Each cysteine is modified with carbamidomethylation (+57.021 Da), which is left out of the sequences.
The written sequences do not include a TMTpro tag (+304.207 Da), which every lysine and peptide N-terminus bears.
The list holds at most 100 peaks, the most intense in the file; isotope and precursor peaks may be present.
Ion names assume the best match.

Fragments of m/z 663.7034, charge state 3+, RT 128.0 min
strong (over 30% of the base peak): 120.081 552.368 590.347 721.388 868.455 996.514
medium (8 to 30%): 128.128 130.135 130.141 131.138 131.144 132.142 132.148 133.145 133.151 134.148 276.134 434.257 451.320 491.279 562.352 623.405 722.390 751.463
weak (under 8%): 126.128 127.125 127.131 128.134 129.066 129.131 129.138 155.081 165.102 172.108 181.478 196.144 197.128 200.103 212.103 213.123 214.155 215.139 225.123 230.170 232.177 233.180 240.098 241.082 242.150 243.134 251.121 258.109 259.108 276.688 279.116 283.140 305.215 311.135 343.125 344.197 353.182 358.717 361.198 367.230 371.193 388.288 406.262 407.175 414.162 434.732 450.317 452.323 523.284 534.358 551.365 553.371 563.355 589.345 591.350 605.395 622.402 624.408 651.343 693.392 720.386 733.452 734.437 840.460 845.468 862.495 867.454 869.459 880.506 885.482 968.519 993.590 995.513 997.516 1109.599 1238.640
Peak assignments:
* 451.320 = y1 +K
* 552.368 = y2 +T
* 276.688 = y2^2+
* 623.405 = y3 +A
* 751.463 = y4 +Q
* 880.506 = y5 +E
* 993.590 = y6 +I
* 434.257 = b1 +E
* 491.279 = b2 +G
* 590.347 = b3 +V
* 721.388 = b4 +M
* 868.455 = b5 +F
* 996.514 = b6 +Q
* 1109.599 = b7 +I
* 1238.640 = b8 +E
* 534.358 = y2-H2O
* 605.395 = y3-H2O
* 733.452 = y4-H2O
* 734.437 = y4-NH3
* 367.230 = y4-H2O^2+
* 862.495 = y5-H2O
* 406.262 = a1
* 562.352 = a3
* 693.392 = a4
* 840.460 = a5
* 968.519 = a6
* 172.108 = int QA-CO
* 200.103 = int QA
* 214.155 = int QI-CO
* 215.139 = int IE-CO
* 225.123 = int IE-H2O
* 240.098 = int EQ-H2O
* 242.150 = int QI
* 243.134 = int IE
* 251.121 = int MF-CO
* 258.109 = int EQ
* 276.134 = int FQ
* 279.116 = int MF
* 353.182 = int QIE-H2O
* 371.193 = int QIE
* 407.175 = int MFQ
* 120.081 = Imm-F
* 305.215 = cleaved tag
* 126.128 = tag reporter
* 127.125 = tag reporter
* 127.131 = tag reporter
* 128.128 = tag reporter
* 128.134 = tag reporter
* 129.131 = tag reporter
* 129.138 = tag reporter
* 130.135 = tag reporter
* 130.141 = tag reporter
* 131.138 = tag reporter
* 131.144 = tag reporter
* 132.142 = tag reporter
* 132.148 = tag reporter
* 133.145 = tag reporter
* 133.151 = tag reporter
* 134.148 = tag reporter
* 452.323 = y1 isotope
* 553.371 = y2 isotope
* 563.355 = a3 isotope
* 591.350 = b3 isotope
* 624.408 = y3 isotope
* 722.390 = b4 isotope
* 869.459 = b5 isotope
* 997.516 = b6 isotope
Leading candidate: EGVMFQIEQATK
Est. probability: 0.99
Mods: only the fixed ones
Formula: C76[13C]14H147N17[15N]4O26S
Bond coverage: 11 of 11
Precursor neutral mass: 1988.088 Da

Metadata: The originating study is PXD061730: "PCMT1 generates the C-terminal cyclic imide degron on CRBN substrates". The study covers Homo sapiens and Mus musculus. Urea lysis, reduction and alkylation, methanol-chloroform precipitation, Lys-C/trypsin digestion, TMTpro 16-plex labelling, high-pH reverse-phase fractionation into 20 pooled fractions, LC-MS/MS on an Orbitrap Eclipse. Conditions of this sample: run type: fraction series; material: hippocampus; tmt channels: wild type and Crbn knockout mice (4 each); fraction: 10. The proteins underwent trypsin digestion. MS2 spectra: HCD, acquired on Orbitrap Eclipse.